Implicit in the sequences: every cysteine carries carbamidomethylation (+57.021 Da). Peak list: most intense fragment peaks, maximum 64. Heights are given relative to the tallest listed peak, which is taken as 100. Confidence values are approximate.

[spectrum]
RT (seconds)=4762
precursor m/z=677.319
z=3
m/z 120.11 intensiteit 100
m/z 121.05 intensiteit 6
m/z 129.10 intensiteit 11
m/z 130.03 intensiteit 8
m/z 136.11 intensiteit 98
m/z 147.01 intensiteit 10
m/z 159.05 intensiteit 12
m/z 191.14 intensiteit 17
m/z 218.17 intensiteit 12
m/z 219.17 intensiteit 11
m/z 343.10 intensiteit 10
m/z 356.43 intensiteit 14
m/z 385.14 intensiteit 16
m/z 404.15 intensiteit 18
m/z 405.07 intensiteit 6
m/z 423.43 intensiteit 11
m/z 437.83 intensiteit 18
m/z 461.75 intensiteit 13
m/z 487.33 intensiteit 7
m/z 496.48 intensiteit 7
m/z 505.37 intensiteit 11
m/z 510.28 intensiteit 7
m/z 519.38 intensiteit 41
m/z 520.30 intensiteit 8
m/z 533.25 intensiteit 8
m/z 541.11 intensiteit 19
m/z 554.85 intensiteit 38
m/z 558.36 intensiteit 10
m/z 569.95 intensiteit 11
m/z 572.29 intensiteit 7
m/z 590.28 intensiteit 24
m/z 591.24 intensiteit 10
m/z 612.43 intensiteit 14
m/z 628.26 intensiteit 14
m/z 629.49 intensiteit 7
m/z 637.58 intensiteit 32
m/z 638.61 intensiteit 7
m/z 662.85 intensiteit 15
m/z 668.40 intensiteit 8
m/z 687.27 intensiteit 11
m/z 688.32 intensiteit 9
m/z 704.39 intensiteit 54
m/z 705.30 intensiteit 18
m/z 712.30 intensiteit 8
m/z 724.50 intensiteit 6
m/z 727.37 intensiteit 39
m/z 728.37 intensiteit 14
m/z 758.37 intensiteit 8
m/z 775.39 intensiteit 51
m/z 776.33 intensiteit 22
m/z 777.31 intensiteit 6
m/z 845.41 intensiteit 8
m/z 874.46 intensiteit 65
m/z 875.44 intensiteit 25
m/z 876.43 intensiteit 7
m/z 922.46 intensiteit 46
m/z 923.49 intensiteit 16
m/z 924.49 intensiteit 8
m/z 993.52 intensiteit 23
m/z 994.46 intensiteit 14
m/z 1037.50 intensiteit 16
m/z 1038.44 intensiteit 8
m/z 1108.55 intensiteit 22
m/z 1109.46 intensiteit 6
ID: SVRPGDDFYAFANGEWAK
ID confidence: 99%
Other candidates: none close
Molecular formula: C93H128N24O28; Calculated monoisotopic mass: 2028.9330 Da; Intensity explained: 77%; Bonds covered: 13 of 17; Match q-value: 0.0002; Order taken from the database: S1-R3, P4-D6
Interpreted peaks: immonium F at 120.11, y1-18 at 129.10, immonium Y at 136.11, y1 at 147.01, immonium W at 159.05, y2 at 218.17, b3 at 343.10, y3 at 404.15, y3 isotope at 405.07, b8^2+ at 437.83, y8^2+ at 461.75, b9-18^2+ at 510.28, b9^2+ at 519.38, y4 at 533.25, b10^2+ at 554.85, y10-18^2+ at 569.95, y5-18 at 572.29, y5 at 590.28, y5 isotope at 591.24, b6 at 612.43, b11^2+ at 628.26, y6-17 at 687.27, y6 at 704.39, y6 isotope at 705.30, b7 at 727.37, b7 isotope at 728.37, y7 at 775.39, y7 isotope at 776.33, b8 at 874.46, b8 isotope at 875.44, y8 at 922.46, y8 isotope at 923.49, y9 at 993.52, y9 isotope at 994.46, b9 at 1037.50, b9 isotope at 1038.44, b10 at 1108.55, b10 isotope at 1109.46

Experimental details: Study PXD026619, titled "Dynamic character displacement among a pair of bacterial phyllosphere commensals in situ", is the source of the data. Species listed for the study: Rhizobium sp. Leaf68 and Sphingomonas sp. Leaf257. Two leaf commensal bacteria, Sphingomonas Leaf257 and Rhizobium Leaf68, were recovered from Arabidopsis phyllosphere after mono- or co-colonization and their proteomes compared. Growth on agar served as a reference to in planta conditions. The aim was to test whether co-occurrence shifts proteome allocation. Proteolysis: trypsin. The mass spectrometer used was Orbitrap Fusion, with HCD as the fragmentation method. The fragment scans are low resolution (about ±0.5 m/z).